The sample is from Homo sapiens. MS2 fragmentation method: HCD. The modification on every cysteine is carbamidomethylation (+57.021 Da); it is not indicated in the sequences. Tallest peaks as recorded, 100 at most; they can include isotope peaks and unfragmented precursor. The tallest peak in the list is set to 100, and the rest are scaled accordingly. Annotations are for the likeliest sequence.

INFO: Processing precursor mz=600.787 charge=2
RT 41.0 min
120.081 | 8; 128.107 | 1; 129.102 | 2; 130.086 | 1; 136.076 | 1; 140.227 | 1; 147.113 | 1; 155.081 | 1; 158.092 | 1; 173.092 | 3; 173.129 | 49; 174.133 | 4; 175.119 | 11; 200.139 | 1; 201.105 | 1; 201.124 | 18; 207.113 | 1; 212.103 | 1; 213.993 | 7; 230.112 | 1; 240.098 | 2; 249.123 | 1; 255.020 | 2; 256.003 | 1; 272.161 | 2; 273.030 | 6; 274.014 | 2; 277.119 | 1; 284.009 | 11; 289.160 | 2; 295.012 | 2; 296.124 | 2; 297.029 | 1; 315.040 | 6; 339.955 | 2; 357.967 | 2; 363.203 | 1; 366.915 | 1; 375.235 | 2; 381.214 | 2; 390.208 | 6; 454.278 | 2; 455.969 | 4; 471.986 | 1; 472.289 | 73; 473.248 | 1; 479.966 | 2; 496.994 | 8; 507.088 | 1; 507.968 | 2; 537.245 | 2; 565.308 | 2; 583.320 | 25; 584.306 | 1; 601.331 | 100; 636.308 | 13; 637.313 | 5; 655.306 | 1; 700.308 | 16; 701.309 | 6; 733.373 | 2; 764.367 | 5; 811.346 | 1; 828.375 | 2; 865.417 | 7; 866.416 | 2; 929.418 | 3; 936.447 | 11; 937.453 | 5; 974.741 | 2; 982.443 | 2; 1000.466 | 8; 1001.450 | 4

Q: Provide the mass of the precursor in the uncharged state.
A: It comes to 1199.559 Da, via (m/z − 1.00728) × 2.

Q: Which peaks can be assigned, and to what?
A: 136.076 -> imm(Y), 158.092 -> y1-NH3, 173.129 -> a2, 174.133 -> a2 isotope, 175.119 -> y1, 201.124 -> b2, 272.161 -> b3, 289.160 -> y2, 390.208 -> y3, 473.248 -> y4-CH4SO, 537.245 -> y4, 636.308 -> y5-CH4SO, 637.313 -> y5-CH4SO isotope, 700.308 -> y5, 701.309 -> y5 isotope, 764.367 -> y6-CH4SO, 811.346 -> y6-NH3, 828.375 -> y6, 865.417 -> y7-CH4SO, 866.416 -> y7-CH4SO isotope, 929.418 -> y7, 982.443 -> y8-H2O

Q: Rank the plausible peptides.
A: SIATQYM(+15.99)TNR, probability 99%